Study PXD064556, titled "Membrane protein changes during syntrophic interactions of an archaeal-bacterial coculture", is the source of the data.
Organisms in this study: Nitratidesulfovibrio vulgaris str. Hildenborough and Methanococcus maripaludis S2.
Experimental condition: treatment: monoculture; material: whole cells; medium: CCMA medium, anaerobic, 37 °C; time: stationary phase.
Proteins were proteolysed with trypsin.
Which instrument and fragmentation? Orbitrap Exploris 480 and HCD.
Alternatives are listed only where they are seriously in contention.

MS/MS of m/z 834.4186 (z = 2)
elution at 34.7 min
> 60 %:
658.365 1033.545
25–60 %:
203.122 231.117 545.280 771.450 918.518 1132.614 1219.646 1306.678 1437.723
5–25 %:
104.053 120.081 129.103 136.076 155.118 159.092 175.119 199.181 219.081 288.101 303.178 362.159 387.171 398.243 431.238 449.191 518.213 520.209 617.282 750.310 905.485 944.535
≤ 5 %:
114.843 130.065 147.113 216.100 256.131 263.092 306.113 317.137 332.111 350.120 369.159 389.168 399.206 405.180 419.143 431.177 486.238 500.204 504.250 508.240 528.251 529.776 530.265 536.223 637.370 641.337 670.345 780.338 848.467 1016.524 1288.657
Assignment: VMMSSVDFIINQQR
Probability: 0.99
Other possibilities: none close
Calculated mass: 1666.8171 Da | Error: +3.3 ppm | Matched intensity: 80% | Bond coverage: 12 of 13 | Species: Methanococcus maripaludis | Order not shown by the fragments: V1-M2
Interpreted peaks: [(104.053, "imm(M)"), (120.081, "imm(F)"), (175.119, "y1"), (203.122, "a2"), (219.081, "internal MS"), (231.117, "b2"), (288.101, "internal MSS-H2O"), (303.178, "y2"), (306.113, "internal MSS"), (332.111, "internal MMS-H2O"), (350.120, "internal MMS"), (362.159, "b3"), (389.168, "internal SSVD"), (405.180, "internal MSSV"), (431.177, "b4-H2O"), (431.238, "y3"), (449.191, "b4"), (518.213, "b5-H2O"), (528.251, "y4-NH3"), (536.223, "b5"), (545.280, "y4"), (617.282, "b6-H2O"), (641.337, "y5-NH3"), (658.365, "y5"), (771.450, "y6"), (918.518, "y7"), (1016.524, "y8-NH3"), (1033.545, "y8"), (1132.614, "y9"), (1219.646, "y10"), (1288.657, "y11-H2O"), (1306.678, "y11"), (1437.723, "y12")]
Probably co-isolated: M[+15.9949]VEEIKPDFIVYIGPNPAAPGPK/3 at m/z 833.44, with y1 147.113, y4 398.243, y7 637.370, y9 848.467, y10 905.485